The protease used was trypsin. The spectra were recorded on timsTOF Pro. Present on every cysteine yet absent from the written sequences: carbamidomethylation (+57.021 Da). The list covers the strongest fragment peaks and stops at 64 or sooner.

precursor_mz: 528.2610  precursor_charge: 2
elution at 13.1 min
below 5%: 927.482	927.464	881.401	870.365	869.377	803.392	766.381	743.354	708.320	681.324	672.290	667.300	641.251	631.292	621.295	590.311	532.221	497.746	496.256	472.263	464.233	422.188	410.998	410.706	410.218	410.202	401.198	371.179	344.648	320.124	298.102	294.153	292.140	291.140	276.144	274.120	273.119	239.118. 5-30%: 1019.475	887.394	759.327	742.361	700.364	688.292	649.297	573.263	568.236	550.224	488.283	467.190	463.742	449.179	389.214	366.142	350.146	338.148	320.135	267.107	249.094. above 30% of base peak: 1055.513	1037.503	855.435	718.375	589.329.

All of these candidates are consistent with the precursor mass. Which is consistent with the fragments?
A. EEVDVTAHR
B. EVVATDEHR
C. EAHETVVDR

C = EAHETVVDR.

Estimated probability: 0.99
Fragment matches: {"267.107": "int. HE", "273.119": "y_2-NH3", "320.135": "b_3-H2O", "338.148": "b_3", "389.214": "y_3", "449.179": "b_4-H2O", "463.742": "y_8++", "467.190": "b_4", "488.283": "y_4", "550.224": "b_5-H2O", "568.236": "b_5", "589.329": "y_5", "649.297": "b_6-H2O", "667.300": "b_6", "700.364": "y_6-H2O", "718.375": "y_6", "766.381": "b_7", "855.435": "y_7", "881.401": "b_8", "1055.513": "parent"}